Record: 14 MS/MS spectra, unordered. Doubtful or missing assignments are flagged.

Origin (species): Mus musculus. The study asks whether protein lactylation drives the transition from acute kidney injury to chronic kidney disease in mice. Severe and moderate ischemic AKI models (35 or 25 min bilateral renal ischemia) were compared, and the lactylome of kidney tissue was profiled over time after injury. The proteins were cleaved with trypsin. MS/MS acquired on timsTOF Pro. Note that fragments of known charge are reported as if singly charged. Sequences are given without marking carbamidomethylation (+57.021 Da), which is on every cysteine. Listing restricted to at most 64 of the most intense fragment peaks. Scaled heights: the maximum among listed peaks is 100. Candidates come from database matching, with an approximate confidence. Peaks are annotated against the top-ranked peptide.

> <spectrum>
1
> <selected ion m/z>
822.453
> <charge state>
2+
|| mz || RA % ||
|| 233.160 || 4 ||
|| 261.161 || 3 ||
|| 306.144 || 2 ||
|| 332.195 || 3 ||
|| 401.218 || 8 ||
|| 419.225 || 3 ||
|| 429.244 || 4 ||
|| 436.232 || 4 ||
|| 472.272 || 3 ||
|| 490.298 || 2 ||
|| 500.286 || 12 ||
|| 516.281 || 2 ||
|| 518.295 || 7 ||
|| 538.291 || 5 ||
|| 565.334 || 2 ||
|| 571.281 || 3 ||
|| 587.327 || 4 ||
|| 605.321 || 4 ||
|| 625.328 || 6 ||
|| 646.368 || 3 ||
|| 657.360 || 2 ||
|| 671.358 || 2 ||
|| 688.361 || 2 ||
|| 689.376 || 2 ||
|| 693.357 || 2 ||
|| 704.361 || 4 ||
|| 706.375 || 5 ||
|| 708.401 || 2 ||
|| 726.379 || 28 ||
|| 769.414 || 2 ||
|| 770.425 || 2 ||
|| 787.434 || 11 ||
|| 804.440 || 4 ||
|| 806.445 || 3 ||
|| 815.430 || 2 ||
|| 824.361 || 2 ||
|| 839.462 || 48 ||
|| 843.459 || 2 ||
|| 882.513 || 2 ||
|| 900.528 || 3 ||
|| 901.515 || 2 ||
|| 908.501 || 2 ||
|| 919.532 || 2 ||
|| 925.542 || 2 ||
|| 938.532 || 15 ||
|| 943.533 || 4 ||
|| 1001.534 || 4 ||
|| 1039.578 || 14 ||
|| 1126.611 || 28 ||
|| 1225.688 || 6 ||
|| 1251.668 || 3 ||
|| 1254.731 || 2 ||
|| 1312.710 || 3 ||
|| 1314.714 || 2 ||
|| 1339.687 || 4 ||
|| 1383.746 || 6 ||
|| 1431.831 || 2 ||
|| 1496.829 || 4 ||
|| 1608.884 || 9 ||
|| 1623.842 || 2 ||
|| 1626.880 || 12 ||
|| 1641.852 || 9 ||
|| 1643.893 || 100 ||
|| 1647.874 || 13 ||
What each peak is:
y3: 538.291
y4: 625.328
y5: 726.379
y6: 839.462
y7: 938.532
y8: 1039.578
y9: 1126.611
y10: 1225.688
y11: 1312.710
y12: 1383.746
y13: 1496.829
b2: 261.161
b3: 332.195
b4: 419.225
b5: 518.295
b6: 605.321
b7: 706.375
b4-H2O: 401.218
b5-H2O: 500.286
b6-H2O: 587.327
b7-H2O: 688.361
b8-H2O: 787.434
b9-H2O: 900.528
a5: 490.298
parent: 1643.893
Candidate: FLASVSTVLTSK[Lactyl]YR [35%]; or FIASVSTVLTSK[Lactyl]YR [35%]
I/L variants: identical fragment masses.

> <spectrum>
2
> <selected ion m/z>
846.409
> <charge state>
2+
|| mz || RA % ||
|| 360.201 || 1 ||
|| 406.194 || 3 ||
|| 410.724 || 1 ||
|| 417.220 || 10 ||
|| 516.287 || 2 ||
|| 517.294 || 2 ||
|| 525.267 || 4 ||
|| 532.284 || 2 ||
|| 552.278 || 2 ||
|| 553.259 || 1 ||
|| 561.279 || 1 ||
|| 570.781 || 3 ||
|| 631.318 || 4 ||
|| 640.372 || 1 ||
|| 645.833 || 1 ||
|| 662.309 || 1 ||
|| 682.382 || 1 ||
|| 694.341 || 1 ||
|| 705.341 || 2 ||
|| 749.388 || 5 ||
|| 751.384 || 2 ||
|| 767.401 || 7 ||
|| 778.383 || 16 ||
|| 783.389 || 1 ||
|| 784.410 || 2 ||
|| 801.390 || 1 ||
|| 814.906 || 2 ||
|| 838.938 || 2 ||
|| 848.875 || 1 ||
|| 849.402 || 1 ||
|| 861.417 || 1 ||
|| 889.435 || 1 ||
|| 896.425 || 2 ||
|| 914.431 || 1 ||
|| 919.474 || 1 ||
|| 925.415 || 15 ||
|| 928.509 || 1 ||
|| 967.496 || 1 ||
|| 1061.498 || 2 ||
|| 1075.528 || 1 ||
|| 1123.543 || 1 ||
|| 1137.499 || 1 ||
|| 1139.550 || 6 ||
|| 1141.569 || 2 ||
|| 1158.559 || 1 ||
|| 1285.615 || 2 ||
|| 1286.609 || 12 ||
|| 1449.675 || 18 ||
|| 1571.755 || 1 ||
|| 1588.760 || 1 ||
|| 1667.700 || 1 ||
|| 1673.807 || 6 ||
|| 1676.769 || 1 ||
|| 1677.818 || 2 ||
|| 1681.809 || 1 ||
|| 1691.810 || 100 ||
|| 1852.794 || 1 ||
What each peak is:
y3: 360.201
y4: 417.220
y5: 516.287
y6: 631.318
y7: 778.383
y8: 925.415
y9: 1139.550
y10: 1286.609
y11: 1449.675
b3: 406.194
b4: 553.259
b5: 767.401
b6: 914.431
b7: 1061.498
y8-CH4SO: 861.417
y9-H2O^2+: 561.279
b5-H2O: 749.388
b6-H2O: 896.425
a4: 525.267
parent: 1691.810
Candidate: ELYFK[hydroxyisobutyryl]M[Oxidation]FDVGGQR [90%]
Modified residues: hydroxyisobutyrylation on K5 and oxidation on M6
Formula: C77H114N18O23S
Calculated mass: 1690.8025 Da
Bonds covered: 9 of 12
Species: Mus musculus
Stretches of unproven order: E1-L2, G11-R13

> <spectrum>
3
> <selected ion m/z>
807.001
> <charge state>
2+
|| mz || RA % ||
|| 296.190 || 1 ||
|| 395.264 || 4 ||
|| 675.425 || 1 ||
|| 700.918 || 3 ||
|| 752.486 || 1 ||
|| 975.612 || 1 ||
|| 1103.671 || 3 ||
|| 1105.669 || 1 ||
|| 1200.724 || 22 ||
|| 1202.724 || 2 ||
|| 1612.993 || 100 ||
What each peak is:
y6: 752.486
y8: 1103.671
y9: 1200.724
y11^2+: 700.918
b4-H2O: 395.264
parent: 1612.993
Candidate: VITVPHK[hydroxyisobutyryl]IITHLR [40%]

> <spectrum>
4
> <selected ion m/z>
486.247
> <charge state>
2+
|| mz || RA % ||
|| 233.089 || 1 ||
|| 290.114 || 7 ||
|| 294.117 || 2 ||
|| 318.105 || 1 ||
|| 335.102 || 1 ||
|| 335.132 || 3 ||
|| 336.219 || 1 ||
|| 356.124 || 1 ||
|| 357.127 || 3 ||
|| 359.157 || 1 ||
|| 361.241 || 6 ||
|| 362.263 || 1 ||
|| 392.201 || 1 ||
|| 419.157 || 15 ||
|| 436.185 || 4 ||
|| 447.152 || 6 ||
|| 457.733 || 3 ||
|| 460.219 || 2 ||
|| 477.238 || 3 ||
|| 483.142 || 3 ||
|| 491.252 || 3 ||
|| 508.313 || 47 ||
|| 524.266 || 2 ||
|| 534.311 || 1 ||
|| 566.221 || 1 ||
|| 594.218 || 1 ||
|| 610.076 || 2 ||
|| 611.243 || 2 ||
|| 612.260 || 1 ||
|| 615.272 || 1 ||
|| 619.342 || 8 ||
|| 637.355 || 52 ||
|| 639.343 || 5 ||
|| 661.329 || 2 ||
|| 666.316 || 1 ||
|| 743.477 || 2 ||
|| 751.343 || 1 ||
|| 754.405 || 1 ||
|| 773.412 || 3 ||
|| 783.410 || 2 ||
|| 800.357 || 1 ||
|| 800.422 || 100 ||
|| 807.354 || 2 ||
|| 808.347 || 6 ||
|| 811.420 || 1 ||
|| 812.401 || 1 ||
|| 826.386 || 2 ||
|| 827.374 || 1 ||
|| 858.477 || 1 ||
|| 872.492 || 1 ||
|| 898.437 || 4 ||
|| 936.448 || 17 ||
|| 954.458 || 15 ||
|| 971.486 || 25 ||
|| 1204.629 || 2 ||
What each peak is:
y2: 361.241
y3: 508.313
y4: 637.355
y5: 800.422
y6^2+: 457.733
b3: 335.132
b5: 611.243
y4-H2O: 619.342
y5-NH3^2+: 392.201
b3-NH3: 318.105
b4-NH3: 447.152
b5-NH3: 594.218
b6-H2O: 807.354
b6-NH3: 808.347
parent-H2O^2+: 477.238
parent: 971.486
Candidate: GNYEFK[hydroxyisobutyryl]K [70%]; or GNYEFKK[hydroxyisobutyryl] [20%]
These differ only in where the modification sits.
Species: Mus musculus

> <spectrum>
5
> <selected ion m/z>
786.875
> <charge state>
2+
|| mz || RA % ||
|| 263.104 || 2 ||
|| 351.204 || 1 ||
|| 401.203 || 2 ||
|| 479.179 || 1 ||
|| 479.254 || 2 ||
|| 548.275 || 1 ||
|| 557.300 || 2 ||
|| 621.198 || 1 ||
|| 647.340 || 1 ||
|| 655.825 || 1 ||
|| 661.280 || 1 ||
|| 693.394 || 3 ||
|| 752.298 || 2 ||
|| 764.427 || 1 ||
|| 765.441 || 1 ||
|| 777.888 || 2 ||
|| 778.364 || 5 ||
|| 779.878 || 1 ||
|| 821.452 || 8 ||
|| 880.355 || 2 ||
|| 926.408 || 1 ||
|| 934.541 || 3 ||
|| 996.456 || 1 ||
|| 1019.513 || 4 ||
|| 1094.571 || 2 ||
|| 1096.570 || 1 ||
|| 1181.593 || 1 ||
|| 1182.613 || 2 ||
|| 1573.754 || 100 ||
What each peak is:
y3: 351.204
y5: 693.394
y6: 764.427
y7: 821.452
y8: 934.541
y9: 1094.571
y10: 1181.593
y11^2+: 655.825
b2: 263.104
b4: 479.179
b6: 752.298
b8: 880.355
b5-H2O: 621.198
parent-NH3^2+: 778.364
Candidate: DFESCLGAK[hydroxyisobutyryl]QGFK [90%]
Modified residues: hydroxyisobutyrylation on K9
Formula: C69H105N17O23S
Calculated mass: 1571.7290 Da
Bonds covered: 8 of 12
Species: Mus musculus
Stretches of unproven order: D1-F2, K9-Q10, G11-K13

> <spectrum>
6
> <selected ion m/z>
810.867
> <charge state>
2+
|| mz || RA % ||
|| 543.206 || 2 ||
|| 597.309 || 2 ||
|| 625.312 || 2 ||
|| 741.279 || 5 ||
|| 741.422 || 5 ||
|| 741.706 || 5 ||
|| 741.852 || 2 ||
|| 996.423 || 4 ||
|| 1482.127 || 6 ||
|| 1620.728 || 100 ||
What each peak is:
y8: 996.423
b4: 625.312
parent: 1620.728
Candidate: ICK[hydroxyisobutyryl]HPESNFCSR [35%]

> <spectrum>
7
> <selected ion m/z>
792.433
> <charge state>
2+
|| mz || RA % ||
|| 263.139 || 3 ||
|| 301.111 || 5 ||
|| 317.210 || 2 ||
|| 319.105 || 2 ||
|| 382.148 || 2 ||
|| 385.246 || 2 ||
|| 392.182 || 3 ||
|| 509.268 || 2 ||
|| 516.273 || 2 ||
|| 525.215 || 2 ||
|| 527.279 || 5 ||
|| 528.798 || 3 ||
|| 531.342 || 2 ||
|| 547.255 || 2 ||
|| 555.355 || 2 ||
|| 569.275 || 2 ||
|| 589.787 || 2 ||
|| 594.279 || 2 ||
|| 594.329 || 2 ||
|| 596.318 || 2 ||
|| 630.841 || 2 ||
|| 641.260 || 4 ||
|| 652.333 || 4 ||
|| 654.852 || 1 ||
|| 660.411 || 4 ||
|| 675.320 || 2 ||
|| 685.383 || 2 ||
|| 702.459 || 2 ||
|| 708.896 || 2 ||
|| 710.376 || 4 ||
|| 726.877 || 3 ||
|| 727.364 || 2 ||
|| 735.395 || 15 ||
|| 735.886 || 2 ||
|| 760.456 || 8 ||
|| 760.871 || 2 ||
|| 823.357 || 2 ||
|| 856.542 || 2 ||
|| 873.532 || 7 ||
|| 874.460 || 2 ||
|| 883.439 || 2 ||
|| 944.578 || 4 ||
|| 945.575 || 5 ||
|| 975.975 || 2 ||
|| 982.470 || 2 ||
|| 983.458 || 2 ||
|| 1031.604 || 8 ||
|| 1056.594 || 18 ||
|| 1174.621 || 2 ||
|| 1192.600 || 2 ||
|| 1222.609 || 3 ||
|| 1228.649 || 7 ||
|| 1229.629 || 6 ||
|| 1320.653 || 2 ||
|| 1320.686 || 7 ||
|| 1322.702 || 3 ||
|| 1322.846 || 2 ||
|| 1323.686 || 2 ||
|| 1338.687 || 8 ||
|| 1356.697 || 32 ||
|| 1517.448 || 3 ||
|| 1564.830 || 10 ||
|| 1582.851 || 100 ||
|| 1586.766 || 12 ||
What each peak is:
y8: 1056.594
y8^2+: 528.798
y10: 1228.649
y11: 1356.697
y12^2+: 735.395
b5: 527.279
y11-H2O: 1338.687
y12-NH3^2+: 726.877
b5-H2O: 509.268
b11-NH3: 1320.653
b12-NH3^2+: 710.376
Candidate: ILQGDPEEIQK[hydroxyisobutyryl]VK selected as M+1 [20%]; or ILQGDPEEIQKVK[hydroxyisobutyryl] selected as M+1 [20%]
These differ only in where the modification sits.

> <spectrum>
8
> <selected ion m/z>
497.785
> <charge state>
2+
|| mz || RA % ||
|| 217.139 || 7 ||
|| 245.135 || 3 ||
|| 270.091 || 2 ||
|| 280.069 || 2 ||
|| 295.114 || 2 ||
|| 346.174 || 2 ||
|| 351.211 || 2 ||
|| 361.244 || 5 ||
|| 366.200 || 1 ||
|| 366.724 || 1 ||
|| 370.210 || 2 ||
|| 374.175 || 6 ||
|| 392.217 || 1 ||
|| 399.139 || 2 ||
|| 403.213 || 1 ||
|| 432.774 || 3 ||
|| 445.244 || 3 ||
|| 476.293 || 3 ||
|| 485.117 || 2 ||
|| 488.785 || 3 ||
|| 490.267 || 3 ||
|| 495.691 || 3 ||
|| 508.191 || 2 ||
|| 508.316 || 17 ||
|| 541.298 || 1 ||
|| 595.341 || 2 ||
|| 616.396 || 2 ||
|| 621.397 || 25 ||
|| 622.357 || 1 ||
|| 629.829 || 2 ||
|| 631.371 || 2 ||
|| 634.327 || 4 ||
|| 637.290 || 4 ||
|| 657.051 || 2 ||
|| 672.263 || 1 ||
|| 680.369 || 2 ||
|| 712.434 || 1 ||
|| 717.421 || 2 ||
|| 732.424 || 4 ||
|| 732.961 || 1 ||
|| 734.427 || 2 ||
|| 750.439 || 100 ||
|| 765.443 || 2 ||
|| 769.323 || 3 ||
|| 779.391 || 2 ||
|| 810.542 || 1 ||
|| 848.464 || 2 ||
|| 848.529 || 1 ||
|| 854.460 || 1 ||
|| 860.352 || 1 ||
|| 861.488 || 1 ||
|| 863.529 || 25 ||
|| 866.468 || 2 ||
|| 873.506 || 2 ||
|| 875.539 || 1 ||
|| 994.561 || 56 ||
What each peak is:
y2: 361.244
y3: 508.316
y4: 621.397
y5: 750.439
y6: 863.529
b2: 245.135
b3: 374.175
b5: 634.327
b6: 848.464
y5-H2O: 732.424
a2: 217.139
parent-H2O^2+: 488.785
parent: 994.561
Candidate: MLELFK[hydroxyisobutyryl]K [85%]
Modified residues: hydroxyisobutyrylation on K6
Formula: C47H79N9O12S
Calculated mass: 993.5569 Da
Bonds covered: 6 of 6
Species: Mus musculus
Stretches of unproven order: none

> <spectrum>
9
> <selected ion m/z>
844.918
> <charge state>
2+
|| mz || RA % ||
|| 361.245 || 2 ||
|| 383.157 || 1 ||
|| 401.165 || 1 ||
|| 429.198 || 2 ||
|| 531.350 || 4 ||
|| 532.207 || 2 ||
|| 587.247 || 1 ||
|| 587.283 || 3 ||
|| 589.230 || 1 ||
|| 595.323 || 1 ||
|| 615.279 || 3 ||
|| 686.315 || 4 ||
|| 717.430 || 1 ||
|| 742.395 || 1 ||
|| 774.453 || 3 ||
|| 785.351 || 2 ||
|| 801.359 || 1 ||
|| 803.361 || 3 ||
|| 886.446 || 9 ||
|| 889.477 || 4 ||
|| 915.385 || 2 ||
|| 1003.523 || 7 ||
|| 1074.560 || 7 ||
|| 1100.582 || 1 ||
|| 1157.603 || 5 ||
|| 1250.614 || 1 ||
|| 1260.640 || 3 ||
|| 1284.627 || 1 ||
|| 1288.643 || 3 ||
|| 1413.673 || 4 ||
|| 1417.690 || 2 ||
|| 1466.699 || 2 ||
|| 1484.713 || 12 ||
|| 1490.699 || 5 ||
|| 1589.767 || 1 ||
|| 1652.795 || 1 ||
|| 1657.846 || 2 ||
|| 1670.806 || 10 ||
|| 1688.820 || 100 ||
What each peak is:
y2: 361.245
y4: 531.350
y5: 717.430
y6: 774.453
y7: 889.477
y8: 1003.523
y9: 1074.560
y10: 1260.640
y12: 1490.699
y13: 1589.767
b4: 429.198
b5: 615.279
b6: 686.315
b8: 915.385
a5: 587.283
parent: 1688.820
Candidate: VVDDWANDGWGLK[hydroxyisobutyryl]K [90%]
Modified residues: hydroxyisobutyrylation on K13
Formula: C77H113N19O24
Calculated mass: 1687.8206 Da
Bonds covered: 10 of 13
Species: Mus musculus
Stretches of unproven order: G11-L12, K13-K14

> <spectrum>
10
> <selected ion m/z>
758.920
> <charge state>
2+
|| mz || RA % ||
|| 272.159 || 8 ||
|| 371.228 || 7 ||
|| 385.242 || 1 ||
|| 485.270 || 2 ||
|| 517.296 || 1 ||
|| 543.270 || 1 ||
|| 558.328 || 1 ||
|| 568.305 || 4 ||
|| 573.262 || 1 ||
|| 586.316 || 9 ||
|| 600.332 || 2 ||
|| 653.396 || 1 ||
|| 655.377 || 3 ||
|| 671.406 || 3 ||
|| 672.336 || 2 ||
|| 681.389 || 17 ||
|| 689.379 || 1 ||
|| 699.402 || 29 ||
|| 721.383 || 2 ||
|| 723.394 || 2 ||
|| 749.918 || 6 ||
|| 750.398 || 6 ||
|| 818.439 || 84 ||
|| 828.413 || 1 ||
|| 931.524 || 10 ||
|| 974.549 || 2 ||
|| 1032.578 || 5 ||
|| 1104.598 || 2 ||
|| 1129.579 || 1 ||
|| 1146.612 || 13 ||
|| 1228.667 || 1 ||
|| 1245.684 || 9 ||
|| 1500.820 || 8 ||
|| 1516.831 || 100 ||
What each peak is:
y5: 517.296
y7: 721.383
y8: 818.439
y9: 931.524
y10: 1032.578
y11: 1146.612
y12: 1245.684
y13^2+: 723.394
b2: 272.159
b3: 371.228
b4: 485.270
b5: 586.316
b6: 699.402
y4-NH3: 385.242
y11-NH3: 1129.579
b5-H2O: 568.305
b6-H2O: 681.389
a6: 671.406
parent-H2O^2+: 749.918
parent-NH3^2+: 750.398
parent: 1516.831
int(PGFDGV): 573.262
Candidate: AK[Lactyl]VNTIPGFDGVVK [75%]

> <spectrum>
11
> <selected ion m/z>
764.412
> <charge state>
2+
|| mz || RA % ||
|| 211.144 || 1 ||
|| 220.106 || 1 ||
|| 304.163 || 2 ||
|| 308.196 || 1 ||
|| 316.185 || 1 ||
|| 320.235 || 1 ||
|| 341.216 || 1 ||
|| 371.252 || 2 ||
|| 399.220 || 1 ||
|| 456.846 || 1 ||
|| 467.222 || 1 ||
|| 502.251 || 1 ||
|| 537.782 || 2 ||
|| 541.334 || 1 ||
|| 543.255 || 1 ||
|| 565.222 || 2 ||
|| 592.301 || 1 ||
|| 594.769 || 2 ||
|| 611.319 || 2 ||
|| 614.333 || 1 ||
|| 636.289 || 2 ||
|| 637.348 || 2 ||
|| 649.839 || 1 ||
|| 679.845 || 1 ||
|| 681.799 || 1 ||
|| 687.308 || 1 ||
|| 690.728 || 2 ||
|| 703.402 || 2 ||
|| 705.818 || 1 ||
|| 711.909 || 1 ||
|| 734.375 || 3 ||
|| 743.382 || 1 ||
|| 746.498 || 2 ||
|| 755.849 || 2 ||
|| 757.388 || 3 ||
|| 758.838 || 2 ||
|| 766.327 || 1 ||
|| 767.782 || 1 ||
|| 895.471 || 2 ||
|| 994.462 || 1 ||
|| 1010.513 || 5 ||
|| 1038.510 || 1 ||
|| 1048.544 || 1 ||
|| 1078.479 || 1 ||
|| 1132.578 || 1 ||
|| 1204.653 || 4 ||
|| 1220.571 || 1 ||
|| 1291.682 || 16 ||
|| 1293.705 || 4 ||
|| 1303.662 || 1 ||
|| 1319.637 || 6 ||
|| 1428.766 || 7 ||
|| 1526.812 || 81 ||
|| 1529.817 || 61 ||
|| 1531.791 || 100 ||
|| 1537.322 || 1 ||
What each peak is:
y2: 304.163
y6: 895.471
y10: 1291.682
y11: 1428.766
b7: 734.375
b9: 1010.513
y10-H2O^2+: 637.348
Candidate: VHPALDTYIK[hydroxyisobutyryl]ER [40%]

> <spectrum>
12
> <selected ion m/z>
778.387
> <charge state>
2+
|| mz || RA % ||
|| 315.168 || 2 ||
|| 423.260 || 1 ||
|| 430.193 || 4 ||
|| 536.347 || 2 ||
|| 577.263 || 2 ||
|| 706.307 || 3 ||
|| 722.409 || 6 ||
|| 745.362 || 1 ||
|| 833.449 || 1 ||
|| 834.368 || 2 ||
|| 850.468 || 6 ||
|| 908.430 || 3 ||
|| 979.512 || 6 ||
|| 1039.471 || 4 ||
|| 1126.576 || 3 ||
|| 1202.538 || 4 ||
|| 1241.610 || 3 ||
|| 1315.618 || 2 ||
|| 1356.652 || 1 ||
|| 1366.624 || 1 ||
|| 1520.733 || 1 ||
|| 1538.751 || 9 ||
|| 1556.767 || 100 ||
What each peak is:
y3: 423.260
y4: 536.347
y6: 722.409
y7: 850.468
y8: 979.512
y9: 1126.576
y10: 1241.610
b2: 315.168
b3: 430.193
b4: 577.263
b5: 706.307
b6: 834.368
y7-NH3: 833.449
Candidate: K[Lactyl]NDFEQGELYLK [75%]

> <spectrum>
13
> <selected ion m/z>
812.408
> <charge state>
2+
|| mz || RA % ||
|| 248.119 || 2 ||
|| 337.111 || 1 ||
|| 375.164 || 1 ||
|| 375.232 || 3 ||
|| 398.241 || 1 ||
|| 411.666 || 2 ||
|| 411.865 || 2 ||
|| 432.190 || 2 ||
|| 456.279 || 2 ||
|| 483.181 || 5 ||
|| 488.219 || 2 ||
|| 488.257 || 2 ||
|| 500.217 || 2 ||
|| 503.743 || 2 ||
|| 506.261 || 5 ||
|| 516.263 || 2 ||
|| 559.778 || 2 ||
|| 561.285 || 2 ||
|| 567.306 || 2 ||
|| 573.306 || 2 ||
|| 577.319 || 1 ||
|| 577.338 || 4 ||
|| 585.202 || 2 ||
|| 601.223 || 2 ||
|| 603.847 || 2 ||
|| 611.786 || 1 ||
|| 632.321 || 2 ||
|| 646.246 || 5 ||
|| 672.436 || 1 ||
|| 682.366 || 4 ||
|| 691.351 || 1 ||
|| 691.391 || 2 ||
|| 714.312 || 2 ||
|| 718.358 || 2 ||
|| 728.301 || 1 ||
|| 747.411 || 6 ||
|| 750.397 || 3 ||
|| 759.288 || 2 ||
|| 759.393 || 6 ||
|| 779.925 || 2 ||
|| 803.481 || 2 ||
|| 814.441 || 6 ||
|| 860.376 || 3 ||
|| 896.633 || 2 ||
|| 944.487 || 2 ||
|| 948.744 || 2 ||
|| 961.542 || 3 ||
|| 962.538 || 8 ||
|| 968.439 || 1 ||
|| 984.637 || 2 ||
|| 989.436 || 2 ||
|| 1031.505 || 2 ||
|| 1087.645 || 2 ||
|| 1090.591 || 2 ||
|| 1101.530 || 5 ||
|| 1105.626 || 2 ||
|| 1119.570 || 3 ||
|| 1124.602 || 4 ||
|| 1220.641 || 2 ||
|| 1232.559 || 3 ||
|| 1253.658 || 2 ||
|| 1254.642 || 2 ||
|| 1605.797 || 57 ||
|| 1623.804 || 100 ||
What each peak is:
y4: 506.261
y6: 747.411
y7: 961.542
y8: 1124.602
y9: 1253.658
y10^2+: 691.351
b4: 500.217
b8^2+: 559.778
y4-H2O: 488.257
b4-NH3: 483.181
b5-NH3: 646.246
b6-NH3: 860.376
b8-NH3: 1101.530
b9-NH3: 1232.559
parent: 1623.804
Candidate: QNQEYK[hydroxyisobutyryl]QLMDIK [40%]

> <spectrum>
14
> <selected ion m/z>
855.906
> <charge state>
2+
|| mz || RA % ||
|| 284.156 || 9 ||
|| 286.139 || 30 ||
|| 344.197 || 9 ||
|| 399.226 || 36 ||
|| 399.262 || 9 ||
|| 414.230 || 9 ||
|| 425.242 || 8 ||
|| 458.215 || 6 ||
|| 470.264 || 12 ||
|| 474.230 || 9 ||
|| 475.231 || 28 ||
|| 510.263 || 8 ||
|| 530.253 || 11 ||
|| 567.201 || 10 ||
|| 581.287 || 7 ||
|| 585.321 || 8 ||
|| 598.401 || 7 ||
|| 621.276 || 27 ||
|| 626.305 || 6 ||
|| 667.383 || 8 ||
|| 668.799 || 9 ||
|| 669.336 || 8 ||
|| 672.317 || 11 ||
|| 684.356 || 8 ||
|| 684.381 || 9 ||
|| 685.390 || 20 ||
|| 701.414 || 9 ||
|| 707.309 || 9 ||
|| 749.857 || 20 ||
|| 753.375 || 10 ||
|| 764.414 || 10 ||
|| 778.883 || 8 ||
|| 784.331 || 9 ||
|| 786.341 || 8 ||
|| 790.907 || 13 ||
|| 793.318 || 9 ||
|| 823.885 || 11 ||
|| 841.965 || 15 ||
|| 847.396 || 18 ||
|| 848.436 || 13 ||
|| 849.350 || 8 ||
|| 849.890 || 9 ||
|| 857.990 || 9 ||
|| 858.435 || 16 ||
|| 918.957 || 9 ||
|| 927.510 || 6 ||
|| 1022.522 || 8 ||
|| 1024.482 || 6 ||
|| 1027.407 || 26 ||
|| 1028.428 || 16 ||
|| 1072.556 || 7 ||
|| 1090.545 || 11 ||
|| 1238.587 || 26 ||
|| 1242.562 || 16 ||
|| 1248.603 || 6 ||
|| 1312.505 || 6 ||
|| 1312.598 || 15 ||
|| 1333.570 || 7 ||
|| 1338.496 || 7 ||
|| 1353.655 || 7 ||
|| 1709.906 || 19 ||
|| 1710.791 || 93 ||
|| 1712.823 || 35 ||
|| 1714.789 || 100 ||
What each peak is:
y4: 474.230
y5: 621.276
y6: 784.331
y8: 1027.407
y10: 1312.598
b3: 286.139
b4: 399.226
b5: 470.264
b6: 684.381
b9: 1090.545
parent-NH3^2+: 847.396
int(LAK[hydroxyisobutyryl]): 399.262
Candidate: DVALAK[hydroxyisobutyryl]QDYM[Oxidation]PSDR [90%]
Modified residues: hydroxyisobutyrylation on K6 and oxidation on M10
Formula: C72H115N19O27S
Calculated mass: 1709.7931 Da
Bonds covered: 7 of 13
Species: Mus musculus
Stretches of unproven order: D1-A3, Q7-D8, P11-R14